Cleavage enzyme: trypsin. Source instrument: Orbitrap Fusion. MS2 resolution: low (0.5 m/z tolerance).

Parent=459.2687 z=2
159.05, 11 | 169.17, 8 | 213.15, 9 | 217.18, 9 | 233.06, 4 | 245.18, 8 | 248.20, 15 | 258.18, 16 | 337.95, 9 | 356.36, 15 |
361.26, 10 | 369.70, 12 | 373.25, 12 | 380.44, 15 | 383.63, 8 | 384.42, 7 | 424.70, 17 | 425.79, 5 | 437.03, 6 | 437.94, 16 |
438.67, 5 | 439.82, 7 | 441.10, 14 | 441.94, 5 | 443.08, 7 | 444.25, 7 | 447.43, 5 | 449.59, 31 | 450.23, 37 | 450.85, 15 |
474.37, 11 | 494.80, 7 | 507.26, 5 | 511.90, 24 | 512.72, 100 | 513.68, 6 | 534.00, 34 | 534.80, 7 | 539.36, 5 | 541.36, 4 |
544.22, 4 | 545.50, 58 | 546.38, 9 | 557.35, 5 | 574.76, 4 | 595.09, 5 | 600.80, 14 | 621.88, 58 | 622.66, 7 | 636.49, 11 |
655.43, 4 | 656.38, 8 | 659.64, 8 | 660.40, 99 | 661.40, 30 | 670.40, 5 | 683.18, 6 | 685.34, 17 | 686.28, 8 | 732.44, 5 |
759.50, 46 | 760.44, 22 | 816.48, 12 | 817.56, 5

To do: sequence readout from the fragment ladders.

At charge 2+, a precursor m/z of 459.2687 gives a neutral mass of 916.523 Da.

Reading the y ions from the C-terminus, with water plus a proton (19.018) as the start:
y2 248.20: +229.18 = a gap that fits D + N, or K/Q + T (order open)
y3 361.26: +113.06 = L/I
y4 474.37: +113.11 = L/I
y5 545.50: +71.13 = A
y6 660.40: +114.90 = D
y7 759.50: +99.10 = V
y8 816.48: +56.98 = G
Delta (MH+ - last y): 101.05 = T

The b series is read from the N-terminus and starts from a proton (1.007):
b2 159.05: +158.04 = a gap that fits A + S, or G + T (order open)
b3 258.18: +99.13 = V
b4 373.25: +115.07 = D
b5 444.25: +71.00 = A
b6 557.35: +113.10 = L/I
b7 670.40: +113.05 = L/I
Last b -> MH+ - H2O (whole peptide): 229.12 = a gap that fits D + N, or K/Q + T (order open)

Sequence with mass gaps: TGVDALL{229.18}. I and L are not distinguished.

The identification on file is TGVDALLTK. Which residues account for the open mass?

- TK: calculated 229.143, observed 229.18
The whole peptide comes to 916.523 Da, against 916.523 measured.

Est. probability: 0.99
Peak labels: 159.05 [b2], 248.20 [y2], 258.18 [b3], 361.26 [y3], 373.25 [b4], 380.44 [y7++], 444.25 [b5], 450.23 [prec-H2O++], 474.37 [y4], 539.36 [b6-H2O], 545.50 [y5], 546.38 [y5 13C], 557.35 [b6], 660.40 [y6], 661.40 [y6 13C], 670.40 [b7], 759.50 [y7], 760.44 [y7 13C], 816.48 [y8], 817.56 [y8 13C]